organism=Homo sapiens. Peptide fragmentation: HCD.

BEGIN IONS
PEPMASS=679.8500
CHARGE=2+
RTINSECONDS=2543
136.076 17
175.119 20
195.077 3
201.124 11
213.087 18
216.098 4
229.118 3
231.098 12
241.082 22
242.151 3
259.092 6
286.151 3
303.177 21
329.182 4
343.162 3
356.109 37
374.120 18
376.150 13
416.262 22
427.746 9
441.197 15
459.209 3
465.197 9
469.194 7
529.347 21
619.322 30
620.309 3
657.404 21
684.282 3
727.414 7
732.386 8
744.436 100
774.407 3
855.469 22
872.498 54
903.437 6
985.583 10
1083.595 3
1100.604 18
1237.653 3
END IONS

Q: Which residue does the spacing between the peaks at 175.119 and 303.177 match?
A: The difference is 128.058, which corresponds to glutamine (Q), residue mass 128.059.

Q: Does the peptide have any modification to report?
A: No modifications to list.

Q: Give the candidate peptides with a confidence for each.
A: {"EEDLQSQLLQR": "secure, 99%"}

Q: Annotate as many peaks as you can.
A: y1 +R = 175.119, y2 +Q = 303.177, y3 +L = 416.262, y4 +L = 529.347, y5 +Q = 657.404, y6 +S = 744.436, y7 +Q = 872.498, y8 +L = 985.583, y9 +D = 1100.604, b2 +EE = 259.092, b3 +D = 374.120, y2-NH3 = 286.151, y6-NH3 = 727.414, y7-NH3 = 855.469, y7-H2O²⁺ = 427.746, b2-H2O = 241.082, b3-H2O = 356.109, b4-H2O = 469.194, b6-H2O = 684.282, a2 = 231.098, internal DL-CO = 201.124, internal QS = 216.098, internal DL = 229.118, internal LQ = 242.151, internal LQS = 329.182

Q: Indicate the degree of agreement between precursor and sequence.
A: That is an error of +1.2 ppm, since the calculated m/z is 679.8492.

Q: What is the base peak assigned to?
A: m/z 744.436, ion y6, the last 6 residues (SQLLQR), charge 1+.